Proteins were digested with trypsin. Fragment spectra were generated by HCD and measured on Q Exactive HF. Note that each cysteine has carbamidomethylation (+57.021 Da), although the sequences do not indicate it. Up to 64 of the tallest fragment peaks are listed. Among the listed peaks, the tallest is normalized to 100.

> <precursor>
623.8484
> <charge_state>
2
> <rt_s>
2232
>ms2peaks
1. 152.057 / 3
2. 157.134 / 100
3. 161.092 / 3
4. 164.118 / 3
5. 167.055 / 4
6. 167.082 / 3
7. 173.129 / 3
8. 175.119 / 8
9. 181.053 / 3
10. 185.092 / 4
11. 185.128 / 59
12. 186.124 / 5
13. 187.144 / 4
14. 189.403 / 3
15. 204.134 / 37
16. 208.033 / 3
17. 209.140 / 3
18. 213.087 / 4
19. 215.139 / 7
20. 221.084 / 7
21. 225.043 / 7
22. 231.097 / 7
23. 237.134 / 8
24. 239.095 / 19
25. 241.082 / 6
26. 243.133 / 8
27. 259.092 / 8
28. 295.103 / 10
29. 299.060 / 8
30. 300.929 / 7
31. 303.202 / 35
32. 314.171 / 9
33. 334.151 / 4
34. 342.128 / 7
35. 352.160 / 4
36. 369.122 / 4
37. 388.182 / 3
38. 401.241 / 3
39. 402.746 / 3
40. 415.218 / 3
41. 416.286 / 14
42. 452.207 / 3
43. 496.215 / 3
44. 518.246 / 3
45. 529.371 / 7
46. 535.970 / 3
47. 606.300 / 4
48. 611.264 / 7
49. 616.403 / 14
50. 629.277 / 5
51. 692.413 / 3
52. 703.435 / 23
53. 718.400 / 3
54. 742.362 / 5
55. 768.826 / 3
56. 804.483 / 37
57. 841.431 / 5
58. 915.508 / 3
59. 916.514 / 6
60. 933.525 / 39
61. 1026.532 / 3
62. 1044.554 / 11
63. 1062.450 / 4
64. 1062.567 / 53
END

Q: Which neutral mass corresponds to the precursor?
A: By the relation M = (m/z − 1.00728) × 2, M is 1245.682 Da.

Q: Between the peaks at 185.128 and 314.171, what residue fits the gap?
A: They sit 129.043 apart, and that matches glutamate (E) (residue mass 129.043).

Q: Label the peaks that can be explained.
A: 204.13 y2; 303.20 y3; 416.29 y4; 529.37 y5; 616.40 y6; 703.44 y7; 804.48 y8; 402.75 y8++; 933.53 y9; 1062.57 y10; 185.13 b2; 314.17 b3; 186.12 y2-H2O; 915.51 y9-H2O; 1044.55 y10-H2O; 157.13 a2; 213.09 internal-ET-H2O; 215.14 internal-LE-CO; 231.10 internal-ET; 241.08 internal-EE-H2O; 243.13 internal-LE; 259.09 internal-EE; 401.24 internal-SSLI

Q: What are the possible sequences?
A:
1. ALEETSSLIVGK (0.99)

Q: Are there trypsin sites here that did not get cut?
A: No missed cleavages.

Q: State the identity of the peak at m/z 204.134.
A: The ion observed at m/z 204.134 is y2. It represents the last 2 residues (GK), charge 1+.

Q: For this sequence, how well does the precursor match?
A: m/z calculated: 623.8481. Resulting error: +0.5 ppm.

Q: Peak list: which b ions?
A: b2 and b3.